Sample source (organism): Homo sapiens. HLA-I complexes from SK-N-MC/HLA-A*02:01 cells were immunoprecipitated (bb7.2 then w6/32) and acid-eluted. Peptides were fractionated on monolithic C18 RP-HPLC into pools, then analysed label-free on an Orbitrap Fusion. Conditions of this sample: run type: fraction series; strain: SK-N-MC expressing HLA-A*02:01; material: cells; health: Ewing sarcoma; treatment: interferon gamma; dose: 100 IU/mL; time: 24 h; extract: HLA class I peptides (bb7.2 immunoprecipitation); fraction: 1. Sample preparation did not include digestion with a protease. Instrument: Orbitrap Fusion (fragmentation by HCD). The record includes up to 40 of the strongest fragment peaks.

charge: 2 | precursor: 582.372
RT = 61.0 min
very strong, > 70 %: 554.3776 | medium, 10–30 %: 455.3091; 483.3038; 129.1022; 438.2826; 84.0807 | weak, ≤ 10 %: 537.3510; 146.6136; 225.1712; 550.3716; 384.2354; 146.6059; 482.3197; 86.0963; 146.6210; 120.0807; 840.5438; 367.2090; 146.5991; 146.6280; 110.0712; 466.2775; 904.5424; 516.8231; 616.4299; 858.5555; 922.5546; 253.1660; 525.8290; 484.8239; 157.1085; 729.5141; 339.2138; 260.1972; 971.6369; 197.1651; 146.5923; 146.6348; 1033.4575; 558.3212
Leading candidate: KLVRFLM(+15.99)KL
How sure: high, 90%
Elemental formula: C55H98N14O11S
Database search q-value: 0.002
Protein: Small nuclear ribonucleoprotein Sm D1 (SNRPD1, P62314)
Position in protein: 2-10
Interpreted peaks: y2 (260.1972), y7 (922.5546), b7 (904.5424), b8^2 (516.8231), y7-CH4SO (858.5555), y8-CH4SO (971.6369), b7-CH4SO (840.5438), precursor-CH4SO^2 (550.3716), imm(K-NH3) (84.0807), imm(L/I) (86.0963), imm(F) (120.0807)